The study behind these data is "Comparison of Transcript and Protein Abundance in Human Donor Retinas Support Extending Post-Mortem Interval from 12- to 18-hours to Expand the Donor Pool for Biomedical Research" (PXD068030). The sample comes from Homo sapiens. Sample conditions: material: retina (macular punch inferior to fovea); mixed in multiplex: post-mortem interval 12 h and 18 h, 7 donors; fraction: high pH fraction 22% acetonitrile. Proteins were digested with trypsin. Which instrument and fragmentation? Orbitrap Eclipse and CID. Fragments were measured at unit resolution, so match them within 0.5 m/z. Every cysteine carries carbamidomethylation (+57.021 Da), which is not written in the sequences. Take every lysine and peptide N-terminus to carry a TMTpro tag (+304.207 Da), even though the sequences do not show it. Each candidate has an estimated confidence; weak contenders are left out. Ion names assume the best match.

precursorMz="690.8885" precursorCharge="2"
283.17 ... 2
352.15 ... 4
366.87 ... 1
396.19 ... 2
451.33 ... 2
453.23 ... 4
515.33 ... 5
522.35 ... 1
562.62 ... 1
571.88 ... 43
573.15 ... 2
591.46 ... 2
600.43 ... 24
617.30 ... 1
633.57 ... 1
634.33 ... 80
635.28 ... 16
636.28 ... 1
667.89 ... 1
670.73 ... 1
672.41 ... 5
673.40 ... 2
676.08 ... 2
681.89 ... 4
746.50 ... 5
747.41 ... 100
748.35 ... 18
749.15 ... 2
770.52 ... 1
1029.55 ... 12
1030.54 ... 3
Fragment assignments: {"y3 +LGY": 352.15, "b7": 1029.55, "y6 or b3": 634.33, "y7 or b4": 747.41, "precursor-H2O 2+": 681.89, "b7 isotope": 1030.54}
Peptide: TEVLPGQLGY
Confidence: 70%
Neutral mass: 1379.762 Da